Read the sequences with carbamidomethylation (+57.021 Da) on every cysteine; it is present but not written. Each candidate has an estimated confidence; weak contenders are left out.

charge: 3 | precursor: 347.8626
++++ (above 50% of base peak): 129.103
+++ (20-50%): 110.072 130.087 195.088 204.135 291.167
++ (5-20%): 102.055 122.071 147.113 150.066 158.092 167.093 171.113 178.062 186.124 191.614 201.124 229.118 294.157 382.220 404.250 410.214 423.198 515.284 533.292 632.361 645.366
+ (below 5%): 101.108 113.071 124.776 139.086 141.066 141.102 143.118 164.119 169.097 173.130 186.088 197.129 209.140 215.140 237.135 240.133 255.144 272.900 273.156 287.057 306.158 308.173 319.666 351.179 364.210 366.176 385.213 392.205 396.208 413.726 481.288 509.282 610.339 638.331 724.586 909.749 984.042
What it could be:
1. SKGHVEISGK [99%]
Molecular formula: C44H76N14O15
Bonds covered: 8 of 9
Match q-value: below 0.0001
Neutral mass: 1040.566 Da
Ion assignments:
101.108: immonium K
102.055: immonium E
110.072: immonium H
129.103: y1-H2O
130.087: y1-NH3
147.113: y1
167.093: GH-CO internal
173.130: IS-CO internal
186.124: y2-H2O
195.088: GH internal
201.124: IS internal
204.135: y2
209.140: HV-CO internal
229.118: VE internal
237.135: HV internal
255.144: b5 2+
273.156: b3
291.167: y3
294.157: GHV internal
308.173: y6-NH3 2+
319.666: b6 2+
366.176: HVE internal
382.220: a4
385.213: y7 2+
392.205: b4-H2O
404.250: y4
410.214: b4
413.726: y8 2+
423.198: GHVE internal
481.288: a5
509.282: b5
515.284: y5-H2O
533.292: y5
632.361: y6
638.331: b6

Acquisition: The sample: material: cell pellet. The proteins underwent trypsin digestion. Instrument of acquisition: Q Exactive.